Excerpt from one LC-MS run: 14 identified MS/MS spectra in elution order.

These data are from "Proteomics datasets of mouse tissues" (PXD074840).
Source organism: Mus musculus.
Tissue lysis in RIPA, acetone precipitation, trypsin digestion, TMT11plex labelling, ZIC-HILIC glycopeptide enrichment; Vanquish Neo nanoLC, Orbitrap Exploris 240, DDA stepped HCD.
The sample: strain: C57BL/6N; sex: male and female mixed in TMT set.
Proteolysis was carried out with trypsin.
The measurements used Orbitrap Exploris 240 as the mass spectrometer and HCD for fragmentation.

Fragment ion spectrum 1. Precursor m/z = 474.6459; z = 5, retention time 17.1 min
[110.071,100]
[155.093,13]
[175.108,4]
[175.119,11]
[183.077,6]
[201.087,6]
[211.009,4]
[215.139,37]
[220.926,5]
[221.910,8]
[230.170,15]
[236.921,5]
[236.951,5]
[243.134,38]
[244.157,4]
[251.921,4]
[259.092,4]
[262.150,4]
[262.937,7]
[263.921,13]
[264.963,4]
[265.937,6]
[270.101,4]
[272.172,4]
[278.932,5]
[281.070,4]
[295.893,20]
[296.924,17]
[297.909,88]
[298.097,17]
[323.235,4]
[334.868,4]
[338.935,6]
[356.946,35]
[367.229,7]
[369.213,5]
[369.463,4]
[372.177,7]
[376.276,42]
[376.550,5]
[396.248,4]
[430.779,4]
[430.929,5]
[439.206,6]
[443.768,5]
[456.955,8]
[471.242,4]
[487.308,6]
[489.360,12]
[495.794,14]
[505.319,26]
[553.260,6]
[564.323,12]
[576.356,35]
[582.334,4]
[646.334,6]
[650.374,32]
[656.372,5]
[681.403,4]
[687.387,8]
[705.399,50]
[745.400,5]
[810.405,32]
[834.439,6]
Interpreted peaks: 110.07 imm(H), 175.12 y1, 230.17 cleaved tag, 367.23 b1, 376.55 y7+++, 439.21 b5++, 443.77 y5-NH3++, 471.24 parent-NH3^5, 495.79 y6++, 553.26 b7++, 564.32 y7++
Proposed sequence: [TMT6plex]-HHEDEIDHHSK[TMT6plex]EIER
Reliability: fairly confident, 90%
Other contenders: none found
Formula: C95[13C]8H159N29[15N]2O33
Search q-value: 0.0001
Protein: ATPase inhibitor, mitochondrial (Atp5if1, O35143)
Residues: 73-87

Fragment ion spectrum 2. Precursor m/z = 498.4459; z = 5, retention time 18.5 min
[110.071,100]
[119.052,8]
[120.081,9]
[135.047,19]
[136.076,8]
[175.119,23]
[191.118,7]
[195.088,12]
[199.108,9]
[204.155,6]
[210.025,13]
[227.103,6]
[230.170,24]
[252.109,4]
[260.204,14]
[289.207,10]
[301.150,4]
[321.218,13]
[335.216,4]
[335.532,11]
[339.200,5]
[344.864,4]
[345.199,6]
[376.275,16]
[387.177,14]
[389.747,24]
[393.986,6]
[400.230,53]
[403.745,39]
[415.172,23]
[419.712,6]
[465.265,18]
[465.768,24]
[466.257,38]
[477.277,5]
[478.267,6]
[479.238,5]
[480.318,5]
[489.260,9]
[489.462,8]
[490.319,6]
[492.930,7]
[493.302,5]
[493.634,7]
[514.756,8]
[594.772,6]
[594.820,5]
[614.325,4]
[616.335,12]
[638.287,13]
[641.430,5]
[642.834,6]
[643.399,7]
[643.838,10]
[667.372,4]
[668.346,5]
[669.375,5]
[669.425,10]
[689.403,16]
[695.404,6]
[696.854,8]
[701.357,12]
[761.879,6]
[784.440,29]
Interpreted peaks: 110.07 imm(H), 175.12 y1, 230.17 cleaved tag, 335.22 b4++, 344.86 b7+++, 400.23 y3, 403.75 b5++, 419.71 y7++, 594.82 b9-H2O++, 614.33 y5, 641.43 a4, 668.35 b10++, 669.43 b4, 696.85 b11++, 701.36 y6
Proposed sequence: [TMT6plex]-RSPVHPESSEGEEHSVDPQR
Reliability: confident, 99%
Other contenders: none found
Formula: C100[13C]4H163N32[15N]O38
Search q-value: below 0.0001
Protein: Filaggrin family member 2 (Flg2, A0AAA9WWH7)
Residues: 3671-3690

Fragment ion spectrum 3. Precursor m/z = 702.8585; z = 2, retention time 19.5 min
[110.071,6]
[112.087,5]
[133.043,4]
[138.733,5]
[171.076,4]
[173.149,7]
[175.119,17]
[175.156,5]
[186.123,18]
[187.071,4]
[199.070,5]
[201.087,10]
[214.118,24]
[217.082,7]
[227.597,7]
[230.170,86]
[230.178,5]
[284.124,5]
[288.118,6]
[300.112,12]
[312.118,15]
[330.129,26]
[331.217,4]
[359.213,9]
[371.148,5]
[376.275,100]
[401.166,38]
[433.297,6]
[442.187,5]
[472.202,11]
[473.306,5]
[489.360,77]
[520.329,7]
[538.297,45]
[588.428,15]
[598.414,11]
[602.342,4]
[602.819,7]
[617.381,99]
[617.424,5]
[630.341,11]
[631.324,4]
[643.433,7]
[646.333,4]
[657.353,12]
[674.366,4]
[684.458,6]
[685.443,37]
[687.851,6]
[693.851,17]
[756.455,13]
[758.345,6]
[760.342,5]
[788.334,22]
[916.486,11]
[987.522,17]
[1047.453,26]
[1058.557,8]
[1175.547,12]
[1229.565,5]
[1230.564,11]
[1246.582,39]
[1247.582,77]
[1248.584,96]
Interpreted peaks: 112.09 imm(R-NH3), 133.04 imm(C(cam)), 201.09 b2, 230.17 cleaved tag, 288.12 internal-SEA, 312.12 b3-H2O, 330.13 b3, 376.28 y1, 401.17 b4, 433.30 y2, 472.20 b5, 520.33 y3, 538.30 y8++, 602.82 y9++, 617.38 y4, 646.33 y10++, 693.85 parent-H2O++, 756.46 y5-NH3, 760.34 a7, 788.33 b7, 916.49 y6-NH3, 987.52 y7-NH3, 1058.56 y8-NH3
Proposed sequence: [Acetyl]-ASEAAC[Carbamidomethyl]RPSGK[TMT6plex]
Reliability: confident, 99%
Other contenders: none found
Formula: C54[13C]4H98N17[15N]O20S
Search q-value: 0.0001
Protein: Isoform 2 of Interleukin-1 receptor antagonist protein (Il1rn, P25085-2)
Residues: 2-12

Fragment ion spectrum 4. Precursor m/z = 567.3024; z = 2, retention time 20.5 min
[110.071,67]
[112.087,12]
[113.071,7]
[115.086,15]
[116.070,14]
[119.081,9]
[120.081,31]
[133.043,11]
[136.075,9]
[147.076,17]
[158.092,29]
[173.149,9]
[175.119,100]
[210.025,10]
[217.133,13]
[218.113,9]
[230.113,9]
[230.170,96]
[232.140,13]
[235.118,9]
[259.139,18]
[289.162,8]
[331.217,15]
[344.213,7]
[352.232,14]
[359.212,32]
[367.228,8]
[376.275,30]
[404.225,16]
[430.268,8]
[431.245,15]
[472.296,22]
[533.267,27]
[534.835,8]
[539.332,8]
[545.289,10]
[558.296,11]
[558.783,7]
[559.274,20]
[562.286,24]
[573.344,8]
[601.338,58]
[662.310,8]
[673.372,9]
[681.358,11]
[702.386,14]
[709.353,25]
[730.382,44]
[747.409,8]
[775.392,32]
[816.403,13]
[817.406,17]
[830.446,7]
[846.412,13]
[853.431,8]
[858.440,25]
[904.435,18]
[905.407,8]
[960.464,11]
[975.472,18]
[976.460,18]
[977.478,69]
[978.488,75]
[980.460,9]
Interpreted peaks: 112.09 imm(R-NH3), 158.09 y1-NH3, 175.12 y1, 230.17 cleaved tag, 259.14 y2-NH3, 331.22 a1, 359.21 b1, 404.23 y3, 472.30 b2, 533.27 y4, 558.30 parent-H2O++, 573.34 a3, 601.34 b3, 662.31 y5, 702.39 a4, 730.38 b4, 775.39 y6, 830.45 a5, 858.44 b5
Proposed sequence: [TMT6plex]-ELEEQTR
Reliability: confident, 99%
Other contenders: none found
Formula: C44[13C]4H81N12[15N]O18
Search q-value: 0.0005

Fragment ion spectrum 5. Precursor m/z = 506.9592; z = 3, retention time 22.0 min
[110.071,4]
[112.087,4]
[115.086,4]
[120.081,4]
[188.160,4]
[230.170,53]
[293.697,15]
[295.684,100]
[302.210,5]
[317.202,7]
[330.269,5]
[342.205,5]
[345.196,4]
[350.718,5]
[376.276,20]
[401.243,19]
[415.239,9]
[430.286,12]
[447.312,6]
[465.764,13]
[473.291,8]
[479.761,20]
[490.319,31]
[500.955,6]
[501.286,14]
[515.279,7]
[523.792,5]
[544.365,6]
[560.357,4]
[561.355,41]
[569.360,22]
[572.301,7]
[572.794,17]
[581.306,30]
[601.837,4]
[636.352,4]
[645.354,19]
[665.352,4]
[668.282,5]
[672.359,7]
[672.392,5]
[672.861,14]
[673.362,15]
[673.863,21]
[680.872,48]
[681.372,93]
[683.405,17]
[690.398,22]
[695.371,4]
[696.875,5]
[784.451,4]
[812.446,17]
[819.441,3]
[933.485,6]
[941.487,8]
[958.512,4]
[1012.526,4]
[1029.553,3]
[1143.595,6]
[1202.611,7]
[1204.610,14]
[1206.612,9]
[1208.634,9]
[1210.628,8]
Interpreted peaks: 112.09 imm(R-NH3), 230.17 cleaved tag, 293.70 b3++, 317.20 b1, 342.21 b4-NH3++, 350.72 b4++, 376.28 y1, 415.24 b5++, 430.29 b2, 473.29 y2-NH3, 479.76 b6++, 490.32 y2, 500.96 parent-H2O+++, 501.29 parent-NH3+++, 515.28 b7++, 561.36 y3, 569.36 b3-NH3, 572.30 b8++, 601.84 y8++, 672.39 y4-H2O, 683.41 b4-NH3, 690.40 y4, 812.45 b5-NH3, 819.44 y5, 933.49 y6, 941.49 b6-NH3, 958.51 b6, 1012.53 b7-NH3, 1029.55 b7, 1143.60 b8
Proposed sequence: [TMT6plex]-SLRNEEANK[TMT6plex]
Reliability: confident, 99%
Other contenders: none found
Formula: C58[13C]8H113N17[15N]2O21
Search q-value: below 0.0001
Protein: Aldehyde dehydrogenase, dimeric NADP-preferring (Aldh3a1, P47739)
Residues: 432-440

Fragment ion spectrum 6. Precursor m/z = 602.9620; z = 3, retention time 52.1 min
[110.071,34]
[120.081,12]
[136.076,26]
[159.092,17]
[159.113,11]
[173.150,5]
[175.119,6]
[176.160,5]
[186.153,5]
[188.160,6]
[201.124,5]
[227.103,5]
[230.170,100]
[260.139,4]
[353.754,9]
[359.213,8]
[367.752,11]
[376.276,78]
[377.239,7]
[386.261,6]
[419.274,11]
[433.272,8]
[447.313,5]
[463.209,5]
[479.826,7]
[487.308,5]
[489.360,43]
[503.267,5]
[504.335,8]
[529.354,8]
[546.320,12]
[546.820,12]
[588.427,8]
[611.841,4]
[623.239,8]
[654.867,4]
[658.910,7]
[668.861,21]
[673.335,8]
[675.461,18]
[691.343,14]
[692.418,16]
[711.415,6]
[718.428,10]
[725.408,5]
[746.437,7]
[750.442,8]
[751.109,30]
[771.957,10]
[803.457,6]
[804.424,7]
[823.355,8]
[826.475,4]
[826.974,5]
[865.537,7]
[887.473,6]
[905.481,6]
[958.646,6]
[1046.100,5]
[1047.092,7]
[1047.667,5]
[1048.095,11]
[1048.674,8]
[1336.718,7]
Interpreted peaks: 136.08 imm(Y), 175.12 y1, 230.17 cleaved tag, 463.21 y4, 529.35 b3, 623.24 y5, 692.42 b4, 823.36 y7
Proposed sequence: [TMT6plex]-VSLYYESLC[Carbamidomethyl]GAC[Carbamidomethyl]R
Reliability: fairly confident, 90%
Other contenders: none found
Formula: C75[13C]4H124N19[15N]O24S2
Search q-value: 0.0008
Protein: Gamma-interferon-inducible lysosomal thiol reductase (Ifi30, Q9ESY9)
Residues: 61-73

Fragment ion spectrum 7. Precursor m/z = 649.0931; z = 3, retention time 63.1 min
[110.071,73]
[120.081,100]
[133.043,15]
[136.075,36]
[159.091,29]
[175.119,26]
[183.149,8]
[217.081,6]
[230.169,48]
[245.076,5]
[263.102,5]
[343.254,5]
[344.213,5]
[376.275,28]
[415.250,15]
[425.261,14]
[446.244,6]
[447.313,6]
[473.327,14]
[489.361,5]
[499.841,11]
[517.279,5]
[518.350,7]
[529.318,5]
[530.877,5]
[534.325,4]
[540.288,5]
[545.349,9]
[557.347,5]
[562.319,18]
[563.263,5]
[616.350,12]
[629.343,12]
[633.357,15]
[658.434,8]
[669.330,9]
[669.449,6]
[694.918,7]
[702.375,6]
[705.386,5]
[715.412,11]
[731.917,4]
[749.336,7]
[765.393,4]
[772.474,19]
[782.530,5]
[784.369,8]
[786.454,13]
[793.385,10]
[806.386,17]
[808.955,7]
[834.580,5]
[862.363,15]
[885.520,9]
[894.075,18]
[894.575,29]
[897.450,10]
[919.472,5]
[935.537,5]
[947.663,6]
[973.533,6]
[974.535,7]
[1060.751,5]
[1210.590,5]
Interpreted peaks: 230.17 cleaved tag, 376.28 y1, 446.24 b2, 517.28 b3, 530.88 y5++, 616.35 b4, 715.41 b5, 786.45 b6, 834.58 y3, 885.52 b7, 947.66 y4, 1060.75 y5
Proposed sequence: [TMT6plex]-SEAVVAVLLTK[TMT6plex]K[TMT6plex]
Reliability: fairly confident, 90%
Other contenders: none found
Formula: C81[13C]12H164N17[15N]3O23
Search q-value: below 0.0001
Protein: Fatty acid synthase (Fasn, P19096)
Residues: 225-236
Probably co-isolated: [TMT6plex]-NAFAC[Carbamidomethyl]FDEEASGFIHEDHLR/4 at m/z 649.30, with 175.12 y1, 415.25 b2, 425.26 y3, 540.29 y4, 562.32 b3, 633.36 b4, 669.33 y5, 793.39 b5, 806.39 y6, 919.47 y7, 1210.59 y10

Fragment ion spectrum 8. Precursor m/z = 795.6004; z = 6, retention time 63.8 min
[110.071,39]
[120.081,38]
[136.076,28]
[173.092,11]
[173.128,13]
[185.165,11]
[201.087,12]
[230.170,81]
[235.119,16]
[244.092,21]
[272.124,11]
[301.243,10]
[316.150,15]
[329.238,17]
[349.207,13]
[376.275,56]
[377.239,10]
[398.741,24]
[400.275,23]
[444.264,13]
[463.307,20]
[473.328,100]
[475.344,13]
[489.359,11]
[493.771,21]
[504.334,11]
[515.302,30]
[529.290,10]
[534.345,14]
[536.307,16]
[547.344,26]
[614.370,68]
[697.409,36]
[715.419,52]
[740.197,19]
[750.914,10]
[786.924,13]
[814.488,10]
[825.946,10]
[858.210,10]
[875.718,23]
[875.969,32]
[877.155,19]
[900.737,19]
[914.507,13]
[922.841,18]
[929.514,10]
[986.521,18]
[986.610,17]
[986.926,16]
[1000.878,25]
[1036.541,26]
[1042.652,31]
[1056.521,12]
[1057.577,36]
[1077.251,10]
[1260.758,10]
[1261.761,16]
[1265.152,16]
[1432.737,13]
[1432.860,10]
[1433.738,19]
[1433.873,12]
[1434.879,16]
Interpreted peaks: 110.07 imm(H), 136.08 imm(Y), 173.09 internal-AE-CO, 201.09 internal-AE, 230.17 cleaved tag, 235.12 internal-PH, 244.09 internal-DGA, 272.12 internal-VDG, 301.24 a1, 316.15 internal-TVD, 329.24 b1, 376.28 y1, 444.26 b2, 473.33 y2, 515.30 b3, 614.37 b4, 697.41 b5-H2O, 715.42 b5, 814.49 b6, 877.16 y17+++, 922.84 y18+++, 929.51 b7, 1000.88 y20+++, 1036.54 y14++, 1057.58 b9
Proposed sequence: [TMT6plex]-VDAVTVDGALVAEADLPHHSLK[TMT6plex]PIMAEYYGSK[TMT6plex]DDPK[TMT6plex]
Reliability: fairly confident, 90%
Other contenders: none found
Formula: C203[13C]16H347N47[15N]4O64S
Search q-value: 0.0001
Protein: Inhibitor of carbonic anhydrase (Inhca, Q9DBD0)
Residues: 76-111

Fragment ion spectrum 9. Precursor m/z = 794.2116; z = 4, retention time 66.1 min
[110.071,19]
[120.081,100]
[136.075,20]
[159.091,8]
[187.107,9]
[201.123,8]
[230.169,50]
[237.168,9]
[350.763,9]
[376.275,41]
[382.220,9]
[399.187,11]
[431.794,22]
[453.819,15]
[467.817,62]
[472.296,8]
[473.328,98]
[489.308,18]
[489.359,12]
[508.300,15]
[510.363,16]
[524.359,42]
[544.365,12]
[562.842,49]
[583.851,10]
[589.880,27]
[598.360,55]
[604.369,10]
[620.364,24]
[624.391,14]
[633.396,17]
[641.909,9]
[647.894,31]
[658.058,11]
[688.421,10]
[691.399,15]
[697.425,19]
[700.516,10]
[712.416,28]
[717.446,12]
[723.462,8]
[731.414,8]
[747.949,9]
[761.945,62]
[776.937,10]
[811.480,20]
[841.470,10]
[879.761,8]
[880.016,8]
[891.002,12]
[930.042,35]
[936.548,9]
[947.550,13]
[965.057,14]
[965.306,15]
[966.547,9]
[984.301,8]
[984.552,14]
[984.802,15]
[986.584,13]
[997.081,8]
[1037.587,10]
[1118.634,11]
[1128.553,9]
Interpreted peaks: 110.07 imm(H), 230.17 cleaved tag, 237.17 y2++, 376.28 y1, 382.22 b5++, 399.19 internal-PSVD, 472.30 b2, 473.33 y2, 604.37 y3, 620.36 b14+++, 658.06 b15+++, 691.40 y4, 717.45 b9++, 930.04 b14++, 986.58 b15++
Proposed sequence: [TMT6plex]-LEGPHLSLK[TMT6plex]GPGVDLPSVDLSMPK[TMT6plex]
Reliability: fairly confident, 90%
Other contenders: none found
Formula: C135[13C]12H244N31[15N]3O40S
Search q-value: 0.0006
Protein: AHNAK nucleoprotein (Ahnak, E9Q616)
Residues: 5053-5076

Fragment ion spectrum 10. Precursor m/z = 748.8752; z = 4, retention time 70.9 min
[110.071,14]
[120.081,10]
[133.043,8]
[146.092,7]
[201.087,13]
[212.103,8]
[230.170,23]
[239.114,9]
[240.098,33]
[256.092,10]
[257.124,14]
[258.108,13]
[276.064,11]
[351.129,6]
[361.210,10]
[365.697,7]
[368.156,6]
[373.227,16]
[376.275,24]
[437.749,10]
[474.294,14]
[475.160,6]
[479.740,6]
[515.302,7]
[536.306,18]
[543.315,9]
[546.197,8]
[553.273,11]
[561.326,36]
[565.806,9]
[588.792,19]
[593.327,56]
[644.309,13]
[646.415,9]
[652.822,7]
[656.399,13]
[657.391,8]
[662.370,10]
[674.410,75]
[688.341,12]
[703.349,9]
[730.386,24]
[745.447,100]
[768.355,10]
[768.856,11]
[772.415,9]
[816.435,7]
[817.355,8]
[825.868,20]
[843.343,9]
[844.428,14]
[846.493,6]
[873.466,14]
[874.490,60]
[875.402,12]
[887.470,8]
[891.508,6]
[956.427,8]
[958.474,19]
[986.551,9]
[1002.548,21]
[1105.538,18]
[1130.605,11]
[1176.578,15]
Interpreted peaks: 110.07 imm(H), 120.08 imm(F), 133.04 imm(C(cam)), 201.09 internal-AE, 230.17 cleaved tag, 240.10 internal-EQ-H2O, 257.12 internal-QQ, 258.11 internal-EQ, 276.06 internal-DC[Carbamidomethyl], 361.21 b1, 365.70 y4++, 376.28 y1, 474.29 b2, 475.16 internal-DC[Carbamidomethyl]AQ, 479.74 y6++, 536.31 y2, 543.32 b3-H2O, 553.27 y7++, 561.33 b3, 588.79 y8++, 593.33 y3, 644.31 y9-NH3++, 646.42 a4, 652.82 y9++, 656.40 b4-H2O, 674.41 b4, 688.34 y10++, 730.39 y4, 745.45 b5, 768.36 y11++, 768.86 y11++ iso1, 817.36 y12-NH3++, 825.87 y12++, 844.43 y5, 846.49 a6, 874.49 b6, 875.40 y13++, 958.47 y6, 1002.55 b7, 1105.54 y7, 1130.61 b8, 1176.58 y8
Proposed sequence: [TMT6plex]-MLSLAEQQLVDC[Carbamidomethyl]AQAFNNHGC[Carbamidomethyl]K[TMT6plex]
Reliability: confident, 99%
Other contenders: none found
Formula: C121[13C]8H208N34[15N]2O39S3
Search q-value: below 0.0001
Protein: Pro-cathepsin H (Ctsh, P49935)
Residues: 159-180

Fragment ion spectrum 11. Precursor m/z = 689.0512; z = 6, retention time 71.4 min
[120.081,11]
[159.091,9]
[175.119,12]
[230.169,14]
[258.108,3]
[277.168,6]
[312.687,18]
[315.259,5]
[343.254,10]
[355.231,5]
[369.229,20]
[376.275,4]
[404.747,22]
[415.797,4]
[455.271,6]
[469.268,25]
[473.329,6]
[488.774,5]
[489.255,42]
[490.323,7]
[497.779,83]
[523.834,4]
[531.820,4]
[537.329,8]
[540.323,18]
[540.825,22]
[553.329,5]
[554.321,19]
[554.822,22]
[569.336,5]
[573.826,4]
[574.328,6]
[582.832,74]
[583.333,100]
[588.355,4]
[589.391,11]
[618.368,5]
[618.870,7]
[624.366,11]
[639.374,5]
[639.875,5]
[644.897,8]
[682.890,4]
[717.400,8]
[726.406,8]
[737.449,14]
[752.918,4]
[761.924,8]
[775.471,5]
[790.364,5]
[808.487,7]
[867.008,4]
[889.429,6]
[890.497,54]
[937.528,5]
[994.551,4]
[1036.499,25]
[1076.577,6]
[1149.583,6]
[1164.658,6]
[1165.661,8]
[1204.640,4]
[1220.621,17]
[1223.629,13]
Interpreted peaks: 120.08 imm(F), 230.17 cleaved tag, 376.28 y1, 415.80 y3++, 473.33 y2, 523.83 y5++, 537.33 b7++, 588.36 y6++, 639.37 b9++, 639.88 b9++ iso1, 644.90 y7++, 682.89 b10++, 717.40 b11-H2O++, 726.41 b11++, 752.92 b12-H2O++, 761.92 b12++, 867.01 y11++
Proposed sequence: [TMT6plex]-K[TMT6plex]APGFGGFGSSAVSGGSTAAMITETIIETDK[TMT6plex]PK[TMT6plex]
Reliability: fairly confident, 90%
Other contenders: none found
Formula: C172[13C]16H306N40[15N]4O56S
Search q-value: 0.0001
Protein: Coatomer subunit delta (Arcn1, Q5XJY5)
Residues: 179-211
Probably co-isolated: [TMT6plex]-IFVWDWQR/2 at m/z 689.88, with 175.12 y1, 489.26 y3, 490.32 b2, 589.39 b3, 775.47 b4, 790.36 y5, 889.43 y6, 890.50 b5, 1036.50 y7, 1076.58 b6, 1204.64 b7

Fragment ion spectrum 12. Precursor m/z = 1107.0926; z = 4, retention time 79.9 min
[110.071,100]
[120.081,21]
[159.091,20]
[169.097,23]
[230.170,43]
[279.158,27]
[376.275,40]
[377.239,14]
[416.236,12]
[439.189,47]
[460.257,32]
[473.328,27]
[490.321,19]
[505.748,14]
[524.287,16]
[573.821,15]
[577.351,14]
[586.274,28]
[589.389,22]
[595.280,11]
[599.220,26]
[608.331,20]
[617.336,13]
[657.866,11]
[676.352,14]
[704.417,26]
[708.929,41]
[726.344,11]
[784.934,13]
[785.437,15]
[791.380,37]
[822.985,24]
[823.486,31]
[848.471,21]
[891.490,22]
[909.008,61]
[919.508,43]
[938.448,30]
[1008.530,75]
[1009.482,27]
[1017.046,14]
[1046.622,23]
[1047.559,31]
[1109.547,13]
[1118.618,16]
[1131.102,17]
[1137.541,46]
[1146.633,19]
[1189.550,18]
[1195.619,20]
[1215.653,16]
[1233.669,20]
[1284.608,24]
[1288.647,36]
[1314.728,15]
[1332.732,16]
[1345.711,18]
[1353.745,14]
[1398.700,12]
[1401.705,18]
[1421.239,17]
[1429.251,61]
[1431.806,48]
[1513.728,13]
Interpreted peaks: 110.07 imm(H), 120.08 imm(F), 159.09 imm(W), 169.10 internal-PA, 230.17 cleaved tag, 376.28 y1, 377.24 b1, 490.32 b2, 589.39 b3, 704.42 b4, 708.93 y10++, 726.34 internal-PALWEE, 784.93 b13++, 785.44 b13++ iso1, 822.99 y12++, 823.49 y12++ iso1, 848.47 b6, 909.01 y14++, 919.51 b7, 1008.53 y16-NH3++, 1017.05 y16++, 1046.62 y7, 1047.56 b8, 1131.10 y18++, 1146.63 b9, 1195.62 y19++, 1215.65 b10-H2O, 1233.67 b10, 1314.73 b11-H2O, 1332.73 b11, 1429.25 y23++, 1431.81 b12
Proposed sequence: [TMT6plex]-FLVDSGAQVSVVHPALWEEVTDGDLDTLRPFNNVVK[TMT6plex]
Reliability: confident, 99%
Other contenders: none found
Formula: C195[13C]8H316N48[15N]2O60
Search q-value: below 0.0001
Protein: Retroviral-like aspartic protease 1 (Asprv1, Q09PK2)
Residues: 207-242

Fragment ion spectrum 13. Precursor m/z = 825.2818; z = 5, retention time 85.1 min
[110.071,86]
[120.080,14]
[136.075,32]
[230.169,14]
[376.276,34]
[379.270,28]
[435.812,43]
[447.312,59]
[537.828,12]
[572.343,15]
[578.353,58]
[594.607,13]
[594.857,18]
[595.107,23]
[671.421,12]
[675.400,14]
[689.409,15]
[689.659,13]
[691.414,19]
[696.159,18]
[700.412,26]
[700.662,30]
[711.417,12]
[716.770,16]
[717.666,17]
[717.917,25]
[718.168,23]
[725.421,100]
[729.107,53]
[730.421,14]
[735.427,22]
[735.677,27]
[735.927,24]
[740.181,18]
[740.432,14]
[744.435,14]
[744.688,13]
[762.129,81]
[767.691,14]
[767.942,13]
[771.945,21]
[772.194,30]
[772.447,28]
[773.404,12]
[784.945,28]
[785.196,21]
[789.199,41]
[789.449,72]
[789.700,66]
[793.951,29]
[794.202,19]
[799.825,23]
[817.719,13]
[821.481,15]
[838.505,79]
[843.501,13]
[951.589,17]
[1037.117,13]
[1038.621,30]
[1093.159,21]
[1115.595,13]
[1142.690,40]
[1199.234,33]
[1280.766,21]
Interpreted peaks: 110.07 imm(H), 120.08 imm(F), 136.08 imm(Y), 230.17 cleaved tag, 376.28 y1, 379.27 b3++, 435.81 b4++, 447.31 y2, 572.34 b11+++, 578.35 y3, 691.41 b14+++, 725.42 y4, 729.11 b15+++, 762.13 b16+++, 799.83 b17+++, 821.48 y5-NH3, 838.51 y5, 951.59 y6, 1038.62 y7, 1093.16 b15++, 1142.69 b16++, 1199.23 b17++, 1280.77 b18++
Proposed sequence: [TMT6plex]-K[TMT6plex]AVLPAVC[Carbamidomethyl]FNRPFLIVIYHTSAQSILFMAK[TMT6plex]
Reliability: confident, 99%
Other contenders: none found
Formula: C186[13C]12H316N43[15N]3O44S2
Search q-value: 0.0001
Protein: Serine (or cysteine) peptidase inhibitor, clade A, member 3K (Serpina3k, A0A0R4J0I1)
Residues: 384-413

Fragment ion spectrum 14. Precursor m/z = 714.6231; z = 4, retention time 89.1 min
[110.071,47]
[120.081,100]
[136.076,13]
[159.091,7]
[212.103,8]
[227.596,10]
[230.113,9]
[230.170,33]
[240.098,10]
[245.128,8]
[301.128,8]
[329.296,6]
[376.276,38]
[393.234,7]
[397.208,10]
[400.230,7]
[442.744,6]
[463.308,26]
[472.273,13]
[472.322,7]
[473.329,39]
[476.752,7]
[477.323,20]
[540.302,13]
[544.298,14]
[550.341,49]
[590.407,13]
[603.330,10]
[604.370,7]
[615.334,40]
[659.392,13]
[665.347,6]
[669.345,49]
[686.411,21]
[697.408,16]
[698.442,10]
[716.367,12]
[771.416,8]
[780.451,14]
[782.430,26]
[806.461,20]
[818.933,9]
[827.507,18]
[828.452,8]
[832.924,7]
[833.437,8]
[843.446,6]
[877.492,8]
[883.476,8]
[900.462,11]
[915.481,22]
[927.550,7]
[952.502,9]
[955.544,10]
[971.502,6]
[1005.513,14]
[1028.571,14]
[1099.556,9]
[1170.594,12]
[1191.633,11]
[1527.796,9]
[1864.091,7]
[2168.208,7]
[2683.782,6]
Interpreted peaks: 110.07 imm(H), 120.08 imm(F), 136.08 imm(Y), 230.17 cleaved tag, 245.13 internal-PF, 301.13 internal-HY, 376.28 y1, 393.23 b1, 463.31 y2, 540.30 b2, 550.34 y3, 669.35 b3, 697.41 y4, 771.42 internal-PFLHYL, 782.43 b4, 828.45 y5, 832.92 b12++, 843.45 y12++, 883.48 b5, 915.48 y6, 952.50 b6-H2O, 1005.51 b15-H2O++, 1028.57 y7, 1099.56 b7, 1170.59 b8, 1191.63 y8, 1527.80 b11
Proposed sequence: [TMT6plex]-YFEITSEAPFLHYLSMFSSK[TMT6plex]
Reliability: confident, 99%
Other contenders: none found
Formula: C130[13C]8H201N25[15N]2O36S
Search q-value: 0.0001
Protein: Coronin-1A (Coro1a, O89053)
Residues: 294-313